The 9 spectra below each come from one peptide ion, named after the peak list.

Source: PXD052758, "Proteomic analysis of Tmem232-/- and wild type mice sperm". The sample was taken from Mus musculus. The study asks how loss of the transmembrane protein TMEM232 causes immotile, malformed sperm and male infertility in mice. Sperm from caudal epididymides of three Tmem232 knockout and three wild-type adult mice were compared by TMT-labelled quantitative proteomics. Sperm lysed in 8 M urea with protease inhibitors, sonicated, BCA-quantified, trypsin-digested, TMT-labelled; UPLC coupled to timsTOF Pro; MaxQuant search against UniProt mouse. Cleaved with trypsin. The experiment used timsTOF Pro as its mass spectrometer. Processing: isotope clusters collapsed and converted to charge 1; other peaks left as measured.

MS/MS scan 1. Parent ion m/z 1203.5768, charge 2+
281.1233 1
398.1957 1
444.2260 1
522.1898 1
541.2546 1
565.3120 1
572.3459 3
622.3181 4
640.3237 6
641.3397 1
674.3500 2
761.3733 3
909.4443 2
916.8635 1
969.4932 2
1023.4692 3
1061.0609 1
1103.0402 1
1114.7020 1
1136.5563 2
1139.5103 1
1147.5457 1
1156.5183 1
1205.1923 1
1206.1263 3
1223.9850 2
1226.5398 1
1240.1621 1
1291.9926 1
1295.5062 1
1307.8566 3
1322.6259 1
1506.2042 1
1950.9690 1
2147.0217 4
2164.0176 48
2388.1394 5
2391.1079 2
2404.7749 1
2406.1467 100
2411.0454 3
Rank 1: IEPNSVSLEDWLDFSNANVEK (fairly confident)
Calculated mass: 2405.1387 Da
Precursor mass error: +0.2 ppm
Cleavages seen: 9 of 20
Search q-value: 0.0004
Labelled peaks: precursor (2406.1467), y19 (2164.0176), b6 (640.3237), b6-H2O (622.3181), y19-NH3 (2147.0217), y7 (761.3733), y9 (1023.4692), y6 (674.3500), b9 (969.4932), y10 (1136.5563), y11 (1322.6259), b5 (541.2546)

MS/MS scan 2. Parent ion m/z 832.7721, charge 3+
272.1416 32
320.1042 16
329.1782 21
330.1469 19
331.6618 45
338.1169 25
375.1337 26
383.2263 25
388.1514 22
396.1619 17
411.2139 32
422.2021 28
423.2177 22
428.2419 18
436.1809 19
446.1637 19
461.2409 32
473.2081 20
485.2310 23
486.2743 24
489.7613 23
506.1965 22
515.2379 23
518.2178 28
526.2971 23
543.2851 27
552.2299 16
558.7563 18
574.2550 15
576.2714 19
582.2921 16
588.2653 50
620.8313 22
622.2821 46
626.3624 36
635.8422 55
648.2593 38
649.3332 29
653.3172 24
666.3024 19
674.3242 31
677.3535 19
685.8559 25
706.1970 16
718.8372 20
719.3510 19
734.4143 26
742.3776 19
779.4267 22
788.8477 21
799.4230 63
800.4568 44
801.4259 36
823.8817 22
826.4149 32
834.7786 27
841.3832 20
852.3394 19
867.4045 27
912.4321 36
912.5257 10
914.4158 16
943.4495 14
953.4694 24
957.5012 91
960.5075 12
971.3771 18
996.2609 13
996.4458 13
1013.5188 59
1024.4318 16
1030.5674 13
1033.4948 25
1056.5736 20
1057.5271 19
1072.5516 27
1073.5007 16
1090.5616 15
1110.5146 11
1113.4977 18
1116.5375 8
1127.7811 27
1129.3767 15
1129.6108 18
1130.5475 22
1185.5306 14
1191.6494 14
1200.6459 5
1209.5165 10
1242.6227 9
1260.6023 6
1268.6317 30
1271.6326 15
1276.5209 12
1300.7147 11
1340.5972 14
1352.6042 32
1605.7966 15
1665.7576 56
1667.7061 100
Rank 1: QVVTPVPEYQEVAVSAPIQDQAK (fairly confident)
Calculated mass: 2495.2908 Da
Precursor mass error: +1.5 ppm
Cleavages seen: 6 of 22
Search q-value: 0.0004
Labelled peaks: y9 (957.5012), y7 (799.4230), b9 (1013.5188), b4-NH3 (411.2139), y4 (461.2409), y3-NH3 (329.1782), y10 (1056.5736), y14(2+) (742.3776), b4 (428.2419)

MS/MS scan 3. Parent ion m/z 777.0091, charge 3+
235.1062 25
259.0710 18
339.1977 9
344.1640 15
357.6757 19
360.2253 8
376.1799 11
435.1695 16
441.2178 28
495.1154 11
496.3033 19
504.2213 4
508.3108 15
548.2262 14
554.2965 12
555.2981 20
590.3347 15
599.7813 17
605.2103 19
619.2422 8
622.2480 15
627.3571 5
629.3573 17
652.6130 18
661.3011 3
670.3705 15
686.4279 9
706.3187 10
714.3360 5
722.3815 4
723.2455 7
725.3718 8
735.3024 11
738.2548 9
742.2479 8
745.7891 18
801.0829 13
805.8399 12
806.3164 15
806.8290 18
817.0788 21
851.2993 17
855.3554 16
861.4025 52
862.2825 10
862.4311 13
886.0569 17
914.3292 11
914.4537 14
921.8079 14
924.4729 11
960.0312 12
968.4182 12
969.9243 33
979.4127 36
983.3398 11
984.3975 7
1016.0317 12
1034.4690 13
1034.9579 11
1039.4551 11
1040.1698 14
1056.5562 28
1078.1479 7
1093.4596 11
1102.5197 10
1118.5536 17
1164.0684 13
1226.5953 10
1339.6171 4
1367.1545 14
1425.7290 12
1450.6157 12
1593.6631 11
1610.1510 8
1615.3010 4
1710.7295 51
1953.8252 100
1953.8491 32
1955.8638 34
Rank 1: DFLPFVC[Carbamidomethyl]DGC[Carbamidomethyl]SGIFC[Carbamidomethyl]LEHR (confident)
Calculated mass: 2328.0126 Da
Precursor mass error: -3.1 ppm
Cleavages seen: 9 of 18
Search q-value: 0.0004
Labelled peaks: y6 (861.4025), y16 (1953.8491), y3 (441.2178), a2 (235.1062), y5(2+) (357.6757), y9 (1118.5536), y14(2+) (855.3554), y13(2+) (805.8399), y4 (554.2965), y16-H2O(2+) (968.4182), y12 (1450.6157), b3 (376.1799), y5 (714.3360)

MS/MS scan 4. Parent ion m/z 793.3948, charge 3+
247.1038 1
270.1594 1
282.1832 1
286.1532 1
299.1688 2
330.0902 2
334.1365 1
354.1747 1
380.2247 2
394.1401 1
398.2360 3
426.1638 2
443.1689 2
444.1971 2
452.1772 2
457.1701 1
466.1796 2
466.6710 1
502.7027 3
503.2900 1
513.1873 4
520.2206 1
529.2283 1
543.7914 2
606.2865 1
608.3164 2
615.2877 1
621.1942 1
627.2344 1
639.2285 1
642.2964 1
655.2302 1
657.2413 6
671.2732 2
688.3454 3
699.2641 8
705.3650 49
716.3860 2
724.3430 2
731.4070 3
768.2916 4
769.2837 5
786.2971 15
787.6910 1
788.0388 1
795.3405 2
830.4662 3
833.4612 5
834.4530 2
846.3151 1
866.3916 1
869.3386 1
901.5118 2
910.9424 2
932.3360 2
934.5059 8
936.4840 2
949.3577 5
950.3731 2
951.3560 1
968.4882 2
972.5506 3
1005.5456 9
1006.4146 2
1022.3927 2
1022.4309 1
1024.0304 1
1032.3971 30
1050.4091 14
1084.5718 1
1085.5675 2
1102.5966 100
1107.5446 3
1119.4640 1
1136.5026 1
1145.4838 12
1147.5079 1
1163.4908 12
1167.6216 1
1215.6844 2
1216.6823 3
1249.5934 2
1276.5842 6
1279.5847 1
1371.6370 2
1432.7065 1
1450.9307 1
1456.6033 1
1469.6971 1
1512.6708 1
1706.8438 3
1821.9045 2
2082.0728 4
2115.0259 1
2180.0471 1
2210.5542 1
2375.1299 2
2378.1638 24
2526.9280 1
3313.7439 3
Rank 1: HC[Carbamidomethyl]NTWSYTLIPATKPGQFTR (confident)
Calculated mass: 2377.1637 Da
Precursor mass error: -0.5 ppm
Cleavages seen: 12 of 19
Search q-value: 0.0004
Labelled peaks: y10 (1102.5966), y6 (705.3650), b8-H2O (1032.3971), precursor (2378.1638), b6 (786.2971), b8 (1050.4091), b9-H2O (1145.4838), b9 (1163.4908), y9 (1005.5456), y8 (934.5059), b5 (699.2641), b10 (1276.5842), y7 (833.4612), b7 (949.3577), b6-H2O (768.2916), b4 (513.1873), internal PATK (398.2360), y6-NH3 (688.3454), y10-NH3 (1085.5675), y5 (608.3164), y11 (1215.6844), a5 (671.2732), b7-H2O(2+) (466.1796), b7-NH3 (932.3360), b7-NH3(2+) (466.6710), internal IPA (282.1832)

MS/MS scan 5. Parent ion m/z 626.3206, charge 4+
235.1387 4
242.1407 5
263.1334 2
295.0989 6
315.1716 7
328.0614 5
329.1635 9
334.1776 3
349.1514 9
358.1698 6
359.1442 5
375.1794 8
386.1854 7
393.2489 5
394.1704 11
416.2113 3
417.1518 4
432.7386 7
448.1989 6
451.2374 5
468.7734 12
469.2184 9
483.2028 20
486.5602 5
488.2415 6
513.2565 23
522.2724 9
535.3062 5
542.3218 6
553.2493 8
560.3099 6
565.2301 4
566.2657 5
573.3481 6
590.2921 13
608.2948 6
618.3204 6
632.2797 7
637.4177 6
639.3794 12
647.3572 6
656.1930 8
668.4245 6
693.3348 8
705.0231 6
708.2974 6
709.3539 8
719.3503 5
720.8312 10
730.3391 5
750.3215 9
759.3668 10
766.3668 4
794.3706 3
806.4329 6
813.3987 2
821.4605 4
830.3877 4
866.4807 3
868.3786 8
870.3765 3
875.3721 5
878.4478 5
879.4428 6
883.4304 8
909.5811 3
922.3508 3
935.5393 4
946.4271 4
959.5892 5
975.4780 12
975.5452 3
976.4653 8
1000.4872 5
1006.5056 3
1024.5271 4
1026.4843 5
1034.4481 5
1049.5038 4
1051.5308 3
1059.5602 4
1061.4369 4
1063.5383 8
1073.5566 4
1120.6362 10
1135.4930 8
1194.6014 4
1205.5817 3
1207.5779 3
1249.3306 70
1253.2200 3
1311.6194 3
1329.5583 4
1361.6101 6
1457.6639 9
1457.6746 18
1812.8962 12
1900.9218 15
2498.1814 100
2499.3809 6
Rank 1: YVLQVSGLGKPPQC[Carbamidomethyl]PKC[Carbamidomethyl]PVC[Carbamidomethyl]SK (fairly confident)
Calculated mass: 2501.2593 Da
Precursor mass error: -2.4 ppm
Cleavages seen: 9 of 21
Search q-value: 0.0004
Labelled peaks: y12 (1457.6746), y5 (590.2921), y8 (975.4780), y16 (1812.8962), y3 (394.1704), y12-NH3(2+) (720.8312), y6 (750.3215), y9 (1135.4930), y10(2+) (632.2797), y8(2+) (488.2415), y15(2+) (878.4478), y12(3+) (486.5602), y14-NH3(2+) (813.3987)

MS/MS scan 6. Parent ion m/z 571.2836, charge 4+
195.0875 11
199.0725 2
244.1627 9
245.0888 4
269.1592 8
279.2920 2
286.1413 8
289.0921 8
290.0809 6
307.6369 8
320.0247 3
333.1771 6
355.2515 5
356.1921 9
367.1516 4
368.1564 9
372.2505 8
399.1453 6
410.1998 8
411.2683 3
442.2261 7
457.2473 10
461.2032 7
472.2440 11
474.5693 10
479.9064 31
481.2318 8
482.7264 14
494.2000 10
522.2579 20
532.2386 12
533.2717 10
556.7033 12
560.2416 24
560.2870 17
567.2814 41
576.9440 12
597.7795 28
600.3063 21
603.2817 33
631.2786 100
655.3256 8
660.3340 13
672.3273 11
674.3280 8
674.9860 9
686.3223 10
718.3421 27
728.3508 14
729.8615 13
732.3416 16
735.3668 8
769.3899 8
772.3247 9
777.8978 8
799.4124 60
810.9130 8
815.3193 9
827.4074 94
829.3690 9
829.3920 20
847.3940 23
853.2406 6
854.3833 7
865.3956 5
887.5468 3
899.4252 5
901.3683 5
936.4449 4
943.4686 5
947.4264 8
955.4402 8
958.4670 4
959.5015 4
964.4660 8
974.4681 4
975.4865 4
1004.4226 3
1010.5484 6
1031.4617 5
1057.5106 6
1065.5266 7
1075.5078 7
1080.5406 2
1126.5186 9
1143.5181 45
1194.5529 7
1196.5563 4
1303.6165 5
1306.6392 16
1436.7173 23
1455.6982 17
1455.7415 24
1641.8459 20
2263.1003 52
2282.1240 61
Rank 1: [Gln->pyro-Glu]-QRYEAPVHTEIKEC[Carbamidomethyl]EGKPK (confident)
Calculated mass: 2281.1161 Da
Precursor mass error: -4.7 ppm
Cleavages seen: 12 of 18
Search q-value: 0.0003
Labelled peaks: b5 (631.2786), b7 (827.4074), precursor (2282.1240), a5 (603.2817), b10(2+) (597.7795), y6 (718.3421), y12 (1455.7415), b4 (560.2416), y7 (847.3940), y10-H2O(2+) (600.3063), b13(3+) (522.2579), y7-H2O (829.3920), b6 (728.3508), b8(2+) (482.7264), y17(3+) (672.3273), y2 (244.1627), internal HTE (368.1564), y13(2+) (777.8978), b8-NH3 (947.4264), y13-NH3(2+) (769.3899), b5-NH3(2+) (307.6369), b8 (964.4660), b9 (1065.5266), internal YEAP (461.2032), b14-NH3(2+) (854.3833), b10 (1194.5529), y8-NH3 (958.4670), y8 (975.4865), y4-H2O (411.2683)

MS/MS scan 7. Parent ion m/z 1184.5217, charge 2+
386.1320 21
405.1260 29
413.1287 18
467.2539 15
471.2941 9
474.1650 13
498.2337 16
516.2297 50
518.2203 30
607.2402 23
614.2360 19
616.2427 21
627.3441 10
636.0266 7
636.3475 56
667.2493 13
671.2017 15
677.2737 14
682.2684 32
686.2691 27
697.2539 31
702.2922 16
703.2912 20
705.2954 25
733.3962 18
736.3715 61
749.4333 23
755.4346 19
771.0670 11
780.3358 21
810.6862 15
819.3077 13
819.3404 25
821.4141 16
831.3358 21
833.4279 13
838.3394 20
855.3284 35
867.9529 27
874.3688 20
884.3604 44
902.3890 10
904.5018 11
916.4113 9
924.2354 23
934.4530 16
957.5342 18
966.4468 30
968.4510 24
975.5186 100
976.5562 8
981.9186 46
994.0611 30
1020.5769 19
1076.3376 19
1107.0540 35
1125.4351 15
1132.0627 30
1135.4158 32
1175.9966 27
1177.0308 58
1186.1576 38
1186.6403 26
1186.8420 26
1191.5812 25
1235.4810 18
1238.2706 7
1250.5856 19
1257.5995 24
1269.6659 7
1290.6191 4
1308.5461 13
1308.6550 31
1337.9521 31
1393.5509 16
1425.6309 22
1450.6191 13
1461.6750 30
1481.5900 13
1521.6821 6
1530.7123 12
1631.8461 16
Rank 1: C[Carbamidomethyl]NQIADELC[Carbamidomethyl]EC[Carbamidomethyl]PELLGSGFR (fairly confident)
Calculated mass: 2367.0294 Da
Precursor mass error: -0.2 ppm
Cleavages seen: 6 of 19
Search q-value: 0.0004
Labelled peaks: y9 (975.5186), y6 (636.3475), b4 (516.2297), precursor-NH3(2+) (1175.9966), y7 (749.4333), b7 (831.3358), y9-H2O (957.5342), b6 (702.2922)

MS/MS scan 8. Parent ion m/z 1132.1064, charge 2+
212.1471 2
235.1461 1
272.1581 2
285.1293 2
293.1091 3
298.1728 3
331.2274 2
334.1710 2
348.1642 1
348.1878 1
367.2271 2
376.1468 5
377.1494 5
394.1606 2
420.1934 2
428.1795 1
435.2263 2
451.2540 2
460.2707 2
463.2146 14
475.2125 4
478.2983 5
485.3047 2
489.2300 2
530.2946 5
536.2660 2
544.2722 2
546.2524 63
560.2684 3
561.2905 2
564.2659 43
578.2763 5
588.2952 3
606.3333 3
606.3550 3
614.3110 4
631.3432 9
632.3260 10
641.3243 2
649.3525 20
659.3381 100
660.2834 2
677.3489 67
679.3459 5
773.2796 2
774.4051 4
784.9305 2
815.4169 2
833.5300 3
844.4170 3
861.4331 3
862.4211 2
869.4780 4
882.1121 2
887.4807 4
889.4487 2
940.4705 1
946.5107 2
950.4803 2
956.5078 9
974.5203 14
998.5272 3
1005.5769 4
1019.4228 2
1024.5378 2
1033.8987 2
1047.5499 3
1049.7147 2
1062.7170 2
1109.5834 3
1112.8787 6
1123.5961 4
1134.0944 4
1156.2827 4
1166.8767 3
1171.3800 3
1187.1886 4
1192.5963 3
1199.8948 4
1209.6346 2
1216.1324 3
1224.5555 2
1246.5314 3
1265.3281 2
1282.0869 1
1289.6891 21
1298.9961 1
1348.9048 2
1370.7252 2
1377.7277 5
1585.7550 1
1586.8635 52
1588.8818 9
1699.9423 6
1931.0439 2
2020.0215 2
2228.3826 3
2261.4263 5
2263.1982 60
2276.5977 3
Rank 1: AVYETIPLSPGMGDLLQFIAK (confident)
Calculated mass: 2262.1970 Da
Precursor mass error: +0.6 ppm
Cleavages seen: 10 of 20
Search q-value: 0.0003
Labelled peaks: b6-H2O (659.3381), b6 (677.3489), b5-H2O (546.2524), precursor (2263.1982), y15 (1586.8635), b5 (564.2659), y12 (1289.6891), a6 (649.3525), b4 (463.2146), b9 (974.5203), b9-H2O (956.5078), y16 (1699.9423), y4 (478.2983), internal YET-H2O (376.1468), b8 (887.4807), b7 (774.4051), precursor-NH3(2+) (1123.5961), b8-H2O (869.4780), internal PLS (298.1728), y5 (606.3550), internal YET (394.1606), y3 (331.2274), a5 (536.2660), b3 (334.1710), y15-H2O(2+) (784.9305), a4 (435.2263)

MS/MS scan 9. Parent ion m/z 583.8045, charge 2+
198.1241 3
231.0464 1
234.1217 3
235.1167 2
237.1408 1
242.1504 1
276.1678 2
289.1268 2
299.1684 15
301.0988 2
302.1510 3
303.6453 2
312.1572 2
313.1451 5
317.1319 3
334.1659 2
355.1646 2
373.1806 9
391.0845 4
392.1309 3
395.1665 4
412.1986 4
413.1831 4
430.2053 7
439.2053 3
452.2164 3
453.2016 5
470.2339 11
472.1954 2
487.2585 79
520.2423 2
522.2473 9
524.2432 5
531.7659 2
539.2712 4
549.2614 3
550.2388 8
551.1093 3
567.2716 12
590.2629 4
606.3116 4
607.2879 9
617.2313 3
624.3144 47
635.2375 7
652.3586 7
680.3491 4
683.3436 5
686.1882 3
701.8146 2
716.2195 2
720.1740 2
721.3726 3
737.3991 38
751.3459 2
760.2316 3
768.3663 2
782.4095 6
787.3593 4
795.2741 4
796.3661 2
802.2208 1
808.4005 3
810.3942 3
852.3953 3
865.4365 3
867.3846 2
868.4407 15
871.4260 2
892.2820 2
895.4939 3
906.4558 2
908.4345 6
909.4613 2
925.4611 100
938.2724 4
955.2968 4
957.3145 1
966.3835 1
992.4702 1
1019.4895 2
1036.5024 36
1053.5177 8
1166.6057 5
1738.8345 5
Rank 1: IQGMLHPNTR (confident)
Calculated mass: 1165.6026 Da
Precursor mass error: -7.0 ppm
Cleavages seen: 7 of 9
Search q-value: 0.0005
Labelled peaks: y8 (925.4611), y4 (487.2585), y5 (624.3144), y6 (737.3991), y9-NH3 (1036.5024), b3 (299.1684), y7 (868.4407), y4-NH3 (470.2339), y5-NH3 (607.2879), y3-NH3 (373.1806), y9 (1053.5177), a6 (652.3586), b4 (430.2053), y8-NH3 (908.4345), precursor (1166.6057), b4-NH3 (413.1831), b4-H2O (412.1986), b6 (680.3491), y5-H2O (606.3116), internal GML (302.1510), internal GMLH (439.2053), internal HP (235.1167), y2 (276.1678), b2 (242.1504)